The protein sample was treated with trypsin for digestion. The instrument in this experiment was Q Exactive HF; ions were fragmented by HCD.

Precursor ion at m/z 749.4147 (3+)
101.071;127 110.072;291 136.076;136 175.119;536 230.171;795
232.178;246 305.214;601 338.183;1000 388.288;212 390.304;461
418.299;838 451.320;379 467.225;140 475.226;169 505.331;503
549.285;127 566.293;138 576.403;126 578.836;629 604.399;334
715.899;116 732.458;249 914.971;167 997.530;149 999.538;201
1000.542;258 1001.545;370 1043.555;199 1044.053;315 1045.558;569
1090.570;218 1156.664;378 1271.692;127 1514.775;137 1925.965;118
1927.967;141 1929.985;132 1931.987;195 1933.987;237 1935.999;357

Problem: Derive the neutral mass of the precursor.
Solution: 2245.222 Da. Working: subtract the proton mass 1.00728 from the m/z, then multiply by 3.

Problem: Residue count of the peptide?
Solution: 14 amino acid residues.

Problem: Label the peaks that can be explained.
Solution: 175.119 (y1 +R) | 338.183 (y2 +Y) | 467.225 (y3 +E) | 566.293 (y4 +V) | 1156.664 (y7 +GTK[TMTpro]) | 578.836 (y7++) | 1271.692 (y8 +D) | 1514.775 (y10 +NE) | 914.971 (y13++ +SVQ) | 418.299 (b1 +[TMTpro]-I) | 505.331 (b2 +S) | 604.399 (b3 +V) | 732.458 (b4 +Q) | 1090.570 (b7 +NED) | 390.304 (a1) | 576.403 (a3) | 101.071 (Q immonium) | 136.076 (Y immonium) | 305.214 (cleaved tag)

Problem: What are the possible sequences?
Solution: [TMTpro]-ISVQNEDGTK[TMTpro]VEYR
Match probability: 99%
Not ruled out: nothing close

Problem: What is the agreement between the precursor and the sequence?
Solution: The expected m/z is 749.4139, making the error +1.0 ppm.

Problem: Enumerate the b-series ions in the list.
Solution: b1, b2, b3, b4 and b7.